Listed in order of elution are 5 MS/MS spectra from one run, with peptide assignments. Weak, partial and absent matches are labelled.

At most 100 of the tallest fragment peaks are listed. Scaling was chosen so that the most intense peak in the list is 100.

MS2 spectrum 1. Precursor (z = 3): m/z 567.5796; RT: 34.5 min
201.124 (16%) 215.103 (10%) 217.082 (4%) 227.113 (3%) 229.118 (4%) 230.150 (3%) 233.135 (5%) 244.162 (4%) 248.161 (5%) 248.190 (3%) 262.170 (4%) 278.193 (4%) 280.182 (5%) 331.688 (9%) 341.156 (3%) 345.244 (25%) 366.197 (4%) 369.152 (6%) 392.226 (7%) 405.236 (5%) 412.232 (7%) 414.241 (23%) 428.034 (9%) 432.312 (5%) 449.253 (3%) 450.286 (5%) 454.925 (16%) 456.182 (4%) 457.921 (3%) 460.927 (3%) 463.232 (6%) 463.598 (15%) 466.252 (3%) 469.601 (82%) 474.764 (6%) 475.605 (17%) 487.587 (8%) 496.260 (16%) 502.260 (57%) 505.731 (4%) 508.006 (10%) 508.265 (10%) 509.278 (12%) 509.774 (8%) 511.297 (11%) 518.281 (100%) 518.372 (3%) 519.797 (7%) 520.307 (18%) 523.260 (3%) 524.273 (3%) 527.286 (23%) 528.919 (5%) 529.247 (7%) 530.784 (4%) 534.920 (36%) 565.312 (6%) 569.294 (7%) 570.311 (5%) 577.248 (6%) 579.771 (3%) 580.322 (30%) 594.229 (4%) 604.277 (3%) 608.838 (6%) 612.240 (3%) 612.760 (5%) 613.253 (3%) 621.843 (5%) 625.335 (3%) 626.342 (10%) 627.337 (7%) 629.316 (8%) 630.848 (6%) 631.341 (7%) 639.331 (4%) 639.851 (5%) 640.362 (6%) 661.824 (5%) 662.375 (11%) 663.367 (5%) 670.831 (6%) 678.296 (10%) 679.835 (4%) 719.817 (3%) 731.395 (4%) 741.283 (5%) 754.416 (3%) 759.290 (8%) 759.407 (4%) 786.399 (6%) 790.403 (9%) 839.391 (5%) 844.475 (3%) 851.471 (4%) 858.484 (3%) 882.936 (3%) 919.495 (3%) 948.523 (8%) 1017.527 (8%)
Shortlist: {"SSGHSSSELS[+79.9663]PDAVEK[+4.0251]": 0.90}
Backbone bonds with an ion: 8 of 15
Peaks accounted for: y2-H2O at 262.170; y2 at 280.182; y6^2 at 331.688; a4 at 341.156; y7-H3PO4^2 at 366.197; b4 at 369.152; y4 at 450.286; b5 at 456.182; y10-H3PO4^2 at 530.784; prec-H3PO4^3 at 534.920; y5 at 565.312; b12-H3PO4^2 at 577.248; y10^2 at 579.771; b7-H2O at 612.240; b13-H3PO4^2 at 612.760; y6 at 662.375; y7-H3PO4 at 731.395; b8-H2O at 741.283; b8 at 759.290; y8-H3PO4 at 844.475

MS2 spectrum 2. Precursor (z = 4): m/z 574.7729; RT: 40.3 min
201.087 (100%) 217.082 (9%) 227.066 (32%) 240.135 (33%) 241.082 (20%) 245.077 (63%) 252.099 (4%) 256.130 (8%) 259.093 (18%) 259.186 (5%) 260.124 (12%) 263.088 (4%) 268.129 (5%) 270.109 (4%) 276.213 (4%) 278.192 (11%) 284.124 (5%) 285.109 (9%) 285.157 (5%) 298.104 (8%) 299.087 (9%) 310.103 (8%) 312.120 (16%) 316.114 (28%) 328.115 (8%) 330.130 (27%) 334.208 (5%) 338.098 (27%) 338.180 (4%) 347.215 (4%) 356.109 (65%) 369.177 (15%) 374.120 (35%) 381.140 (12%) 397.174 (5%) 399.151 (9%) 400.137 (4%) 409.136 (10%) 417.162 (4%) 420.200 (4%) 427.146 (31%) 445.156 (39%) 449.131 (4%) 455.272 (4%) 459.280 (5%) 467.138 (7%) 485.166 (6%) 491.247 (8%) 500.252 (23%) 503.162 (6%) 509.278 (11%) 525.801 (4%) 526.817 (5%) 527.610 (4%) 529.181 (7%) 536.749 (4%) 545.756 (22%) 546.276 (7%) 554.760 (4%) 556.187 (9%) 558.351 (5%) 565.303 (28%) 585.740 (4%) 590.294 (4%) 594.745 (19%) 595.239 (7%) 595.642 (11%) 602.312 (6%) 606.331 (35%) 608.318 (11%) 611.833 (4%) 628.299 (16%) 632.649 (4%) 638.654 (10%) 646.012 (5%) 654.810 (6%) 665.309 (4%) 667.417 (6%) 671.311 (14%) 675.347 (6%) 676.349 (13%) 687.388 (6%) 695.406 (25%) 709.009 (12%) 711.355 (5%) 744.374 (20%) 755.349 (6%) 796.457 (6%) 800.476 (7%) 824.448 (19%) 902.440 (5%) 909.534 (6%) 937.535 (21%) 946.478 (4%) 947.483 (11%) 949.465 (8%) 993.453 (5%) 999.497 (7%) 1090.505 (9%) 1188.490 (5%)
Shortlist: {"GNLELR[+6.0201]PGGAHPGTC[+57.0215]S[+79.9663]PSR[+6.0201]PGS": 0.85}
Backbone bonds with an ion: 7 of 21
Peaks accounted for: y3 at 260.124; b3-NH3 at 268.129; b3 at 285.157; y7-H3PO4^2 at 338.180; b4-NH3 at 397.174; y5 at 509.278; y11-H3PO4^2 at 545.756; y11-H2O^2 at 585.740; y11^2 at 594.745; y6 at 606.331; y18^3 at 628.299; y19^3 at 671.311; y7-H3PO4 at 675.347; y20^3 at 709.009; y16-H3PO4^2 at 755.349; y10-H3PO4 at 993.453; y11-H3PO4 at 1090.505; y11 at 1188.490

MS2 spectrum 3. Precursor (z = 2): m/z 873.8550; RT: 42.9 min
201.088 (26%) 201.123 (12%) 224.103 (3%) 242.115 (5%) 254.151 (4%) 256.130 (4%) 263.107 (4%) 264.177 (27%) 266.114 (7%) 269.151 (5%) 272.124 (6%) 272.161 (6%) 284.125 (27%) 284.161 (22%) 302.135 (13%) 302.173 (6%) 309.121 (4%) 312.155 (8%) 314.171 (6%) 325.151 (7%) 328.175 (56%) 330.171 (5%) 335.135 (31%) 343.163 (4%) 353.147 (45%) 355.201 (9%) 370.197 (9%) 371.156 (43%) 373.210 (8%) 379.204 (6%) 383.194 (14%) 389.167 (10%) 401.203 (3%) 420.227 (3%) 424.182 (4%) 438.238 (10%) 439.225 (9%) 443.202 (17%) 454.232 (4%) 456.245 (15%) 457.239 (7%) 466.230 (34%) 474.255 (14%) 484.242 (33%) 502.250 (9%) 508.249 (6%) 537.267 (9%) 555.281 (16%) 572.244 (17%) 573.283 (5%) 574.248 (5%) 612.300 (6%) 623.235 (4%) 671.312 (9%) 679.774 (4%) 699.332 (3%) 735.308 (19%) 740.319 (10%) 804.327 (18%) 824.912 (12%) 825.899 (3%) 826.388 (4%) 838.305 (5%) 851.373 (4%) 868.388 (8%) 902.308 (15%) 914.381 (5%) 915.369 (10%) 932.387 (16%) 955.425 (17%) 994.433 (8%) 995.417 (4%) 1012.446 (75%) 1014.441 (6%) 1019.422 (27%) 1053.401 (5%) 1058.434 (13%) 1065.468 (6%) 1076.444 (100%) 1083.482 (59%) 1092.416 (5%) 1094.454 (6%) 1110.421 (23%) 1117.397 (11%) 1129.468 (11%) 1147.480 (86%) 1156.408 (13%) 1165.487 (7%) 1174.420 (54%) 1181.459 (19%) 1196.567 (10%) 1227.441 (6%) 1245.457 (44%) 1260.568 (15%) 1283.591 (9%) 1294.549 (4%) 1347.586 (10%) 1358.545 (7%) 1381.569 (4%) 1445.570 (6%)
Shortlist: {"EATSLAGSQS[+79.9663]YEDM[+15.9949]R[+6.0201]": 0.99}
Backbone bonds with an ion: 11 of 14
Peaks accounted for: b2 at 201.088; internal-SL at 201.123; internal-SLA-H2O at 254.151; y2-CH4SO at 264.177; internal-SLA at 272.161; b3-H2O at 284.125; internal-TSL-H2O at 284.161; b3 at 302.135; internal-TSL at 302.173; y2 at 328.175; b4-H2O at 371.156; internal-ATSL at 373.210; y3-CH4SO at 379.204; b4 at 389.167; y3 at 443.202; a5 at 474.255; b5-H2O at 484.242; b5 at 502.250; y4-CH4SO at 508.249; b6-H2O at 555.281; y4 at 572.244; b6 at 573.283; y10-H3PO4^2 at 574.248; b7-H2O at 612.300; y10^2 at 623.235; y5-CH4SO at 671.312; y11^2 at 679.774; b8-H2O at 699.332; y5 at 735.308; y6-H3PO4 at 804.327; y6-CH4SO at 838.305; y6 at 902.308; y7-H3PO4 at 932.387; y8-H3PO4 at 1019.422; y8-CH4SO at 1053.401; y9-H3PO4 at 1076.444; y9-CH4SO at 1110.421; y8 at 1117.397; y10-H3PO4 at 1147.480; y9-H2O at 1156.408; y9 at 1174.420; y10-CH4SO at 1181.459; y10-H2O at 1227.441; y10 at 1245.457; y11-H3PO4 at 1260.568; y11-CH4SO at 1294.549; y12-H3PO4 at 1347.586; y11 at 1358.545; y12-CH4SO at 1381.569; y12 at 1445.570

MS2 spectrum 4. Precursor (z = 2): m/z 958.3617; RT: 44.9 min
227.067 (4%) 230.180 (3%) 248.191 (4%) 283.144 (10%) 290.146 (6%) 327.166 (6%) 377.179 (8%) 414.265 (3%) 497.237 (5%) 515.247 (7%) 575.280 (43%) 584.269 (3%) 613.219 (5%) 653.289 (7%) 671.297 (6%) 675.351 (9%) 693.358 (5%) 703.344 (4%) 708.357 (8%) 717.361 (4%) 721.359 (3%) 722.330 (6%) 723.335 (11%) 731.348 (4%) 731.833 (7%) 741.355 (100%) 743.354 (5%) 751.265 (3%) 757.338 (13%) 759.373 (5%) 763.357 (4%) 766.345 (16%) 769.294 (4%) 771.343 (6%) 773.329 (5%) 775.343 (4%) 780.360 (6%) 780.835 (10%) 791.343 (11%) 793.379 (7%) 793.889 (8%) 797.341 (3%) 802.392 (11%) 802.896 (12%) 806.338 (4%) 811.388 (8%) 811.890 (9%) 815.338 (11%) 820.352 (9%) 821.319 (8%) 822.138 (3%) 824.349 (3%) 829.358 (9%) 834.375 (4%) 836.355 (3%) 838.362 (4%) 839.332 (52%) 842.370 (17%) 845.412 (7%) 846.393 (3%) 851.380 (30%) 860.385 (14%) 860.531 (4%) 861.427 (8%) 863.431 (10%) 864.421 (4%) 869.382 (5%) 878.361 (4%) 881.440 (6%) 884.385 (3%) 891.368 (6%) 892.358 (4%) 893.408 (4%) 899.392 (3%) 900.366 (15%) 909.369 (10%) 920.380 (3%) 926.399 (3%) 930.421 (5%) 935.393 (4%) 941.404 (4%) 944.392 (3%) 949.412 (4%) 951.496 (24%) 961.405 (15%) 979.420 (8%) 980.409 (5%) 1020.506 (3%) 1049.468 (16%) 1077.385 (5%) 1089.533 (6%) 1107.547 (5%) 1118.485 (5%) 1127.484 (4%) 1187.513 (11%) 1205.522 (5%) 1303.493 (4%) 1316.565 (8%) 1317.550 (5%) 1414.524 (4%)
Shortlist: {"TSS[+79.9663]KESS[+79.9663]PIPS[+79.9663]PTSDR": 0.30, "T[+79.9663]SSKESS[+79.9663]PIPS[+79.9663]PTSDR": 0.30, "TS[+79.9663]SKESS[+79.9663]PIPS[+79.9663]PTSDR": 0.25}
These differ only in where the modification sits.
Peaks accounted for (best match): y2 at 290.146; y3 at 377.179; b5-H3PO4 at 515.247; y5 at 575.280; b5 at 613.219; y13-H3PO4^2 at 731.833; y7-H3PO4 at 741.355; y13^2 at 780.835; y14-H3PO4^2 at 815.338; y7-H2O at 821.319; y7 at 839.332; prec-H3PO4^2 at 909.369; y8-NH3 at 935.393; y9-H3PO4 at 951.496; b9-H3PO4 at 979.420; y9 at 1049.468; b9 at 1077.385; y10-H3PO4 at 1118.485; y11-H3PO4 at 1205.522; y11 at 1303.493; y12-H2O at 1414.524

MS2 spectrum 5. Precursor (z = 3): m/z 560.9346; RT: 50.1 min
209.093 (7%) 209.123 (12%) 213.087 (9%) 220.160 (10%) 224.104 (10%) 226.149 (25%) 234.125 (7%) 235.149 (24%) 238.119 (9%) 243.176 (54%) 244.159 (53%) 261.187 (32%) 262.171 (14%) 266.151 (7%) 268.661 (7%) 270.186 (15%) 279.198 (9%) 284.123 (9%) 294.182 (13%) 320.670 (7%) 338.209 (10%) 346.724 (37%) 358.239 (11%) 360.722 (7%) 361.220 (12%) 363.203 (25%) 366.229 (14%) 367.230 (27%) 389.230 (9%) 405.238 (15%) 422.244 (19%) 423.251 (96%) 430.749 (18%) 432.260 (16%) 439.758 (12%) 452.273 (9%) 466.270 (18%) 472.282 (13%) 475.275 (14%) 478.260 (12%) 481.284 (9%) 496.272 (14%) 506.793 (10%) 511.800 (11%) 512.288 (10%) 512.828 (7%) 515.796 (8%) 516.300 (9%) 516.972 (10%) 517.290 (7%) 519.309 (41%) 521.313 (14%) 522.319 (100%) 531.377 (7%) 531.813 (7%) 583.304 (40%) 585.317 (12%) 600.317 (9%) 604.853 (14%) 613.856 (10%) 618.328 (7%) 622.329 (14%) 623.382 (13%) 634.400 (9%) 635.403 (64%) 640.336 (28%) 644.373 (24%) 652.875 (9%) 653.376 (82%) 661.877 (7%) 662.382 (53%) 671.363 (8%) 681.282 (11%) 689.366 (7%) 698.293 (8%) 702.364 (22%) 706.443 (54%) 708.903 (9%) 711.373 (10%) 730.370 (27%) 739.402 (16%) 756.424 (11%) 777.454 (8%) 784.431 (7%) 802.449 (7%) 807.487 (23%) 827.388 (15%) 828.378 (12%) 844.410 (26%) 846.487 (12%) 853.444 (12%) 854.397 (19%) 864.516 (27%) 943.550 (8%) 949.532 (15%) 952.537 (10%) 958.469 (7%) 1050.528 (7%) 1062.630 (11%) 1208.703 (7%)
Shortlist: {"K[+4.0251]HPDASVNFSEFS[+79.9663]K[+4.0251]": 0.65}
Peaks accounted for: y2-H3PO4 at 220.160; y3-H2O^2 at 224.104; b2 at 270.186; b6^2 at 320.670; y3-H3PO4 at 367.230; y4-H3PO4 at 496.272; y5-H3PO4 at 583.304; b6-H2O at 622.329; b6 at 640.336; y5 at 681.282; y6-H3PO4 at 730.370; b7 at 739.402; y7-H3PO4 at 844.410; b8 at 853.444

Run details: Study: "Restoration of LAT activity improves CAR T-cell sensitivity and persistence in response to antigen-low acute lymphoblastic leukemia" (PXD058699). Taxonomy: Homo sapiens. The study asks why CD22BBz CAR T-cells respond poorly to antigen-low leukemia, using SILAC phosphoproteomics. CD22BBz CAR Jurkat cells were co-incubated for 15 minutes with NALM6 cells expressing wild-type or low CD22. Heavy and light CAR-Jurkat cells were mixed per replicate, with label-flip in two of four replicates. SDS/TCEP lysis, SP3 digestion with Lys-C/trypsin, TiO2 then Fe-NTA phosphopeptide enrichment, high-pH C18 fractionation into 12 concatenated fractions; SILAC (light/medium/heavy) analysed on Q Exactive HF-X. Recorded for this sample: strain: Jurkat (CD22BBz CAR clone) co-incubated with NALM6; material: cells; time: 15 min co-incubation; extract: phosphopeptides (TiO2 and Fe-NTA enrichment); fraction: high pH fraction 6. The digest was prepared with trypsin. Fragment spectra were generated by HCD and measured on Q Exactive HF-X.